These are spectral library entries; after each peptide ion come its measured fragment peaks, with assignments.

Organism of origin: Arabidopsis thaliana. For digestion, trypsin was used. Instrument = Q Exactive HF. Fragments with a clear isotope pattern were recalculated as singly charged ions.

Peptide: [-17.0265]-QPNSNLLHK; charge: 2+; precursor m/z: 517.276
productMz 72.081 abundance 28
productMz 84.045 abundance 8 id a1
productMz 84.081 abundance 16 id Imm-K-17
productMz 86.097 abundance 81 id Imm-L/I
productMz 87.056 abundance 15 id Imm-N
productMz 101.071 abundance 22 id Imm-Q
productMz 110.072 abundance 20 id Imm-H
productMz 115.087 abundance 9
productMz 120.081 abundance 8
productMz 129.065 abundance 6
productMz 129.102 abundance 25 id y1-18
productMz 130.086 abundance 16 id y1-17
productMz 136.076 abundance 13
productMz 143.082 abundance 10
productMz 147.113 abundance 38 id y1
productMz 159.113 abundance 88
productMz 174.086 abundance 5
productMz 175.119 abundance 14
productMz 181.097 abundance 14 id a2
productMz 185.165 abundance 83
productMz 187.107 abundance 24
productMz 187.144 abundance 7
productMz 199.180 abundance 5
productMz 200.102 abundance 6
productMz 209.092 abundance 17 id b2
productMz 213.160 abundance 27
productMz 215.137 abundance 6
productMz 244.093 abundance 9
productMz 260.195 abundance 5
productMz 266.161 abundance 12 id y2-18
productMz 271.140 abundance 7
productMz 284.172 abundance 28 id y2
productMz 323.135 abundance 18 id b3
productMz 377.215 abundance 8
productMz 397.255 abundance 11 id y3
productMz 403.250 abundance 5
productMz 404.714 abundance 8 id y7-17^2
productMz 421.252 abundance 6
productMz 426.194 abundance 6
productMz 436.730 abundance 12
productMz 502.320 abundance 5
productMz 508.761 abundance 15 id p-17^2
productMz 510.341 abundance 8 id y4
productMz 524.205 abundance 7 id b5
productMz 558.307 abundance 5
productMz 603.374 abundance 7
productMz 604.343 abundance 12
productMz 615.334 abundance 21
productMz 624.383 abundance 8 id y5
productMz 637.292 abundance 16 id b6
productMz 704.363 abundance 6
productMz 711.408 abundance 11 id y6
productMz 719.374 abundance 10
productMz 732.413 abundance 9
productMz 762.405 abundance 25
productMz 820.415 abundance 81
productMz 825.455 abundance 7 id y7
productMz 846.458 abundance 34
productMz 873.438 abundance 23
productMz 901.468 abundance 5
productMz 919.466 abundance 7
productMz 961.490 abundance 8
productMz 1014.542 abundance 14
productMz 1033.535 abundance 100 id p
Certainty: confident, 99%

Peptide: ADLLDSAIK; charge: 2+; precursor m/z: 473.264
productMz 101.071 abundance 11
productMz 102.055 abundance 13
productMz 104.053 abundance 18
productMz 110.072 abundance 20
productMz 111.044 abundance 18
productMz 120.081 abundance 100
productMz 129.102 abundance 60 id y1-18
productMz 130.086 abundance 31 id y1-17
productMz 133.086 abundance 58
productMz 136.076 abundance 51
productMz 141.066 abundance 16
productMz 143.118 abundance 15
productMz 147.113 abundance 62 id y1
productMz 157.133 abundance 22
productMz 159.076 abundance 23 id a2
productMz 159.091 abundance 12
productMz 159.113 abundance 12
productMz 173.129 abundance 28
productMz 175.119 abundance 44
productMz 177.113 abundance 20
productMz 185.129 abundance 13
productMz 185.165 abundance 19
productMz 187.071 abundance 22 id b2
productMz 187.108 abundance 14
productMz 187.144 abundance 23
productMz 195.122 abundance 12
productMz 199.180 abundance 60
productMz 201.123 abundance 32 id y4-17^2
productMz 213.159 abundance 12
productMz 215.138 abundance 14
productMz 227.176 abundance 38
productMz 235.108 abundance 100
productMz 242.150 abundance 19
productMz 247.129 abundance 12
productMz 260.196 abundance 18 id y2
productMz 263.104 abundance 18
productMz 272.171 abundance 17
productMz 300.155 abundance 18 id b3
productMz 371.238 abundance 25
productMz 381.723 abundance 23
productMz 428.261 abundance 26
productMz 432.257 abundance 62
productMz 477.242 abundance 14
productMz 523.801 abundance 25
productMz 533.293 abundance 55 id y5
productMz 545.342 abundance 27
productMz 559.319 abundance 23
productMz 575.328 abundance 22
productMz 609.841 abundance 35
productMz 646.379 abundance 49 id y6
productMz 658.380 abundance 12
productMz 703.386 abundance 16
productMz 718.424 abundance 20
productMz 730.439 abundance 18
productMz 742.398 abundance 13
productMz 759.464 abundance 36 id y7
productMz 761.394 abundance 12
productMz 874.475 abundance 12
productMz 896.492 abundance 12
productMz 940.369 abundance 16
productMz 1042.601 abundance 73
productMz 1155.685 abundance 80
productMz 1299.522 abundance 21
productMz 1317.534 abundance 33
Certainty: fairly confident, 95%

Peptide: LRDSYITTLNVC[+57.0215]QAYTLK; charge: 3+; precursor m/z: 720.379
productMz 160.076 abundance 5
productMz 171.113 abundance 7
productMz 173.129 abundance 8
productMz 185.092 abundance 6
productMz 186.124 abundance 7
productMz 187.144 abundance 8 id int IT-28
productMz 215.139 abundance 6 id int IT
productMz 228.135 abundance 9 id int LN
productMz 260.197 abundance 9 id y2
productMz 272.172 abundance 16
productMz 289.096 abundance 6 id int C[+57.0215]Q
productMz 329.183 abundance 6 id int TLN
productMz 360.134 abundance 6 id int C[+57.0215]QA
productMz 360.704 abundance 5
productMz 361.245 abundance 19 id y3
productMz 371.239 abundance 7
productMz 430.230 abundance 5 id int TTLN
productMz 500.287 abundance 6
productMz 524.308 abundance 18 id y4
productMz 595.344 abundance 17 id y5
productMz 635.314 abundance 37 id b5
productMz 706.383 abundance 5 id y6-17
productMz 714.706 abundance 4 id p-17^3
productMz 718.347 abundance 6
productMz 723.405 abundance 23 id y6
productMz 726.401 abundance 7
productMz 748.398 abundance 47 id b6
productMz 819.398 abundance 12
productMz 826.462 abundance 5
productMz 827.462 abundance 11
productMz 828.464 abundance 14
productMz 831.438 abundance 23 id b7-18
productMz 849.443 abundance 34 id b7
productMz 866.416 abundance 5
productMz 883.434 abundance 100 id y7
productMz 886.406 abundance 5
productMz 893.424 abundance 5
productMz 906.467 abundance 6
productMz 914.472 abundance 33
productMz 922.497 abundance 5 id a8
productMz 932.483 abundance 70 id b8-18
productMz 950.494 abundance 44 id b8
productMz 982.506 abundance 23 id y8
productMz 983.530 abundance 16
productMz 984.547 abundance 19
productMz 992.492 abundance 6
productMz 1027.542 abundance 4
productMz 1035.594 abundance 5
productMz 1045.564 abundance 9 id b9-18
productMz 1054.588 abundance 8
productMz 1063.578 abundance 18 id b9
productMz 1079.523 abundance 12 id y9-17
productMz 1096.546 abundance 58 id y9
productMz 1107.509 abundance 9
productMz 1141.596 abundance 5
productMz 1169.618 abundance 18
productMz 1177.619 abundance 35 id b10
productMz 1209.621 abundance 9 id y10
productMz 1221.569 abundance 5
productMz 1276.688 abundance 25 id b11
productMz 1375.685 abundance 5
productMz 1421.727 abundance 5
productMz 1807.978 abundance 17
productMz 2143.077 abundance 4
Certainty: confident, 99%